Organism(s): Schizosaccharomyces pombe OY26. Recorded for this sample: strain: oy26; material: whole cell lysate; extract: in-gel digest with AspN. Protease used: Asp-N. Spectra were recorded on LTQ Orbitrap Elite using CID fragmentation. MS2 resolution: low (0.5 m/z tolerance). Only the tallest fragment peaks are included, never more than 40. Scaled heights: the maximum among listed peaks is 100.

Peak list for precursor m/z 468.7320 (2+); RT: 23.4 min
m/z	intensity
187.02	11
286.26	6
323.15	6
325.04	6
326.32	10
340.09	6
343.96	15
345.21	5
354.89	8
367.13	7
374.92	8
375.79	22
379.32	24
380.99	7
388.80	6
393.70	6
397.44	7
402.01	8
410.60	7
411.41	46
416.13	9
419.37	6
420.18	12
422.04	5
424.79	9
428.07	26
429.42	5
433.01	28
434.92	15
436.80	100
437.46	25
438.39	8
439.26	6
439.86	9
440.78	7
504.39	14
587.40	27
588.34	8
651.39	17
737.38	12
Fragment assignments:
y4: 504.39
y5 +M(+15.99): 651.39
y5²⁺: 326.32
y6²⁺ +V: 375.79
y7²⁺ +A: 411.41
b2 +DA: 187.02
b4 +VM(+15.99): 433.01
Sequence: DAVM(+15.99)NSRK
Reliability: 0.99
Chemical formula: C36H65N13O14S
Monoisotopic mass: 935.4495 Da
Precursor mass error: -0.0 ppm
Matched intensity: 26%
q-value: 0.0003
Taxon: Schizosaccharomyces pombe
Measured neutral mass: 935.449 Da
Residues whose order the peaks leave open: N5-K8